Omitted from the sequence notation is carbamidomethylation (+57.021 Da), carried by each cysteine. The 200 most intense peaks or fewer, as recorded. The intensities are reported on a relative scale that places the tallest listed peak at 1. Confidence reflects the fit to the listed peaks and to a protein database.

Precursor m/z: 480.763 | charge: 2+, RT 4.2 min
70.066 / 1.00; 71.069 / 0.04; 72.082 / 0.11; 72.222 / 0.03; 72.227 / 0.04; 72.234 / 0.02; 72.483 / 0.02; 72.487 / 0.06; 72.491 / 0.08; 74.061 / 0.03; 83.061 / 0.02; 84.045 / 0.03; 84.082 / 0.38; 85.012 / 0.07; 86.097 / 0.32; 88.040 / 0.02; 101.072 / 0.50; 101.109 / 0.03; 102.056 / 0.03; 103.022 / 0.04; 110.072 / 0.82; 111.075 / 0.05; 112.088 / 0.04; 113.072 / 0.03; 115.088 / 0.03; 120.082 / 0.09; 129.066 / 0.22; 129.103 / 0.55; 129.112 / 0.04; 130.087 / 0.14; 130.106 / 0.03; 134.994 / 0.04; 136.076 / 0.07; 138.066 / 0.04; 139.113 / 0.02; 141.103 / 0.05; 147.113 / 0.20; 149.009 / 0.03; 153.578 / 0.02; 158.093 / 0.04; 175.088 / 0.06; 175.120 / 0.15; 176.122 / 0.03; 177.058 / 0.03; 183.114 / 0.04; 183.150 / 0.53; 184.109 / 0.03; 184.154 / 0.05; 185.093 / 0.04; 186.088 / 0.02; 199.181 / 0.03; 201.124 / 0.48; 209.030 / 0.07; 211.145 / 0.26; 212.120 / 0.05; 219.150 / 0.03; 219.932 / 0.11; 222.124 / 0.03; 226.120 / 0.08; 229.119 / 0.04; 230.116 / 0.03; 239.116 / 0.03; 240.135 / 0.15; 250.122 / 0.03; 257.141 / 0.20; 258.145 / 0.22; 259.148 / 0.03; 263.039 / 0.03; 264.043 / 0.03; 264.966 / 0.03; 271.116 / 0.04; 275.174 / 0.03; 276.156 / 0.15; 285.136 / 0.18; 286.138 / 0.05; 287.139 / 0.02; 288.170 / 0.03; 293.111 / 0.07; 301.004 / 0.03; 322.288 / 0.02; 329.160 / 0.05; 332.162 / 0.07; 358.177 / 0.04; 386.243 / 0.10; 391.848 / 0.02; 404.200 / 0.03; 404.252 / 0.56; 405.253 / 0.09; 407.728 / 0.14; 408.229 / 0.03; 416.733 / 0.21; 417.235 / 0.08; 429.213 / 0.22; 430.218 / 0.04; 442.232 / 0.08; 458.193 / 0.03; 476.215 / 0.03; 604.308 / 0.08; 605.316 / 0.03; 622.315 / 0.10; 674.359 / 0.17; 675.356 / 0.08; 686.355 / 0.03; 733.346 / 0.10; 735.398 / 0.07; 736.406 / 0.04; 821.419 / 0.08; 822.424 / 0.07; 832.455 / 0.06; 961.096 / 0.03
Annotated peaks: 70.066 -> imm(P), 71.069 -> imm(P) iso1, 84.045 -> imm(E-H2O), 84.082 -> imm(K-NH3), 86.097 -> imm(L/I), 101.072 -> a2, 101.109 -> imm(K), 102.056 -> imm(E), 129.066 -> b2, 129.103 -> y1-H2O, 130.087 -> y1-NH3, 130.106 -> y1-H2O iso1, 147.113 -> y1, 226.120 -> b3, 258.145 -> y2-H2O, 259.148 -> y2-H2O iso1, 276.156 -> y2, 386.243 -> y3-H2O, 404.252 -> y3, 405.253 -> y3 iso1, 407.728 -> y6-H2O 2+, 408.229 -> y6-H2O 2+ iso1, 416.733 -> y6 2+, 417.235 -> y6 2+ iso1, 429.213 -> int(PLW[+31.9898]), 430.218 -> int(PLW[+31.9898]) iso1, 476.215 -> int(W[+31.9898]KE), 604.308 -> y4-H2O, 605.316 -> y4-H2O iso1, 622.315 -> y4, 686.355 -> int(PLW[+31.9898]KE), 735.398 -> y5, 736.406 -> y5 iso1, 832.455 -> y6
Possible peptides: {"GAPLW[+31.9898]KEK": "90%"}
PTMs: dioxidation on W5 | Molecular formula: C44H69N11O13 | Monoisotopic mass: 959.5076 Da | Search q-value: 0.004 | Precursor neutral mass: 959.511 Da | Residues the ladder does not order: G1-A2

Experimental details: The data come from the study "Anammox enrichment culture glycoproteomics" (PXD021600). The study covers Candidatus Kuenenia stuttgartensis and Candidatus Brocadia sapporoensis. The sample: material: enrichment culture biomass. The proteins were cleaved with trypsin. For these measurements the instrument was Q Exactive and fragmentation was done by HCD.